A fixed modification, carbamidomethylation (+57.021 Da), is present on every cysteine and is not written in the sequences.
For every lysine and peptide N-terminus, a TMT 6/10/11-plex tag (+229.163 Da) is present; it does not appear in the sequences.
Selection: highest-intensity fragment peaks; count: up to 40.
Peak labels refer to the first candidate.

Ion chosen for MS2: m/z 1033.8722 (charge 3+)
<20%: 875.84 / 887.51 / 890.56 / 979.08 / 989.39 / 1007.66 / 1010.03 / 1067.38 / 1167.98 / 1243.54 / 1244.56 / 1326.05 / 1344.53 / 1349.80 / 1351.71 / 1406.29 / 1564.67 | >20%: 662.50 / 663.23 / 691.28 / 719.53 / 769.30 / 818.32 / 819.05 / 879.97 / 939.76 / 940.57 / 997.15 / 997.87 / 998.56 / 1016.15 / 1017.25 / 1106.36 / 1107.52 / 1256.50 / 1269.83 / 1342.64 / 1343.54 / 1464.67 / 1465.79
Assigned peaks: 769.30 b_12++; 719.53 b_11++; 997.87 b_16++; 818.32 b_13++; 1106.36 y_8+; 1464.67 y_11+; 663.23 b_10++; 1465.79 y_11+ isotope; 939.76 b_15++; 1256.50 b_20++; 875.84 b_14++; 1067.38 y_17++
Best hit: AVIIHGFVEELVVNEDPEYQWIDR
Confidence: high
Runners-up: none
Mods: only the fixed ones
Share of listed intensity explained: 42%
Backbone bonds with an ion: 9 of 23
Neutral mass: 3098.595 Da
Order not fixed by the main ion series: A1-F7, V8-E10, P17-Q20, W21-R24

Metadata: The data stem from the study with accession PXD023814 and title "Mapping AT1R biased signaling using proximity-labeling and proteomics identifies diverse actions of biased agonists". Taxonomy: Homo sapiens. The sample: material: cells (streptavidin-enriched proximity-labeled proteins); genotype: doxycycline-inducible AT1R-APEX overexpression; extract: biotin-streptavidin enrichment; method: TMT multiplexed labeling, Orbitrap. The protein sample was treated with trypsin for digestion. The fragmentation method was CID. Expect fragment mass errors of up to 0.5 m/z.